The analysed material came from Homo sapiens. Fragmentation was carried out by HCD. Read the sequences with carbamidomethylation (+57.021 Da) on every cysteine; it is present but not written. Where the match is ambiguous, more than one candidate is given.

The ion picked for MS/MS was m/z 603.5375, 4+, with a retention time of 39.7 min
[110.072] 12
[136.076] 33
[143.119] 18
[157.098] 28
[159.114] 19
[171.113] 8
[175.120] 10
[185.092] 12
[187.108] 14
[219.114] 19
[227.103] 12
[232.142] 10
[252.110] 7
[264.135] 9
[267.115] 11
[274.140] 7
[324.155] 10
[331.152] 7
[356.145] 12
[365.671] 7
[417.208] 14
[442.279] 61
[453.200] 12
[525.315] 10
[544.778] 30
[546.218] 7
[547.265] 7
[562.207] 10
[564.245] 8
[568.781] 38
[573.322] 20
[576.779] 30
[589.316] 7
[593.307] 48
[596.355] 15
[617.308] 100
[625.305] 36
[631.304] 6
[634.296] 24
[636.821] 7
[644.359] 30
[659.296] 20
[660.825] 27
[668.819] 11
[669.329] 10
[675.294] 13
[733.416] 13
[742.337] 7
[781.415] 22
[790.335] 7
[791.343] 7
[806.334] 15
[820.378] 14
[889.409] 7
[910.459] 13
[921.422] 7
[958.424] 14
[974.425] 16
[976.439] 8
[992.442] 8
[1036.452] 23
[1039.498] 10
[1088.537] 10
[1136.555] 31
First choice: YM(ox)NHIMVSVSPPEEHAMPIGR 65%; or YMNHIM(ox)VSVSPPEEHAMPIGR 35%
The site of the modification is ambiguous.
Protein match: Transcription factor ETV6 (ETV6, P41212) | Protein positions: 314-334 | Observed mass: 2410.121 Da
Assignments for the first candidate:
| m/z | ion |
|---|---|
| 617.308 | y(11)²⁺ |
| 442.279 | y(4) |
| 568.781 | y(10)²⁺ |
| 136.076 | imm Y |
| 1136.555 | y(10) |
| 644.359 | y(6) |
| 157.098 | int SP-CO |
| 660.825 | y(12)²⁺ |
| 781.415 | y(7) |
| 573.322 | y(5) |
| 159.114 | int VS-CO |
| 143.119 | int IG-CO |
| 974.425 | b(8)-H2O |
| 806.334 | b(6) |
| 187.108 | int VS |
| 910.459 | y(8) |
| 675.294 | b(5) |
| 110.072 | imm H |
| 453.200 | int PPEE |
| 356.145 | int PEE |
| 185.092 | int SP |
| 227.103 | int PE |
| 232.142 | y(2) |
| 175.120 | y(1) |
| 562.207 | b(4) |
| 324.155 | int PPE |
| 1039.498 | y(9) |
| 171.113 | int IG |
| 564.245 | int PEEHA |
| 976.439 | b(17)-H2O²⁺ |
| 992.442 | b(8) |
| 252.110 | int NH |
| 274.140 | int SVS |
| 742.337 | b(13)-H2O²⁺ |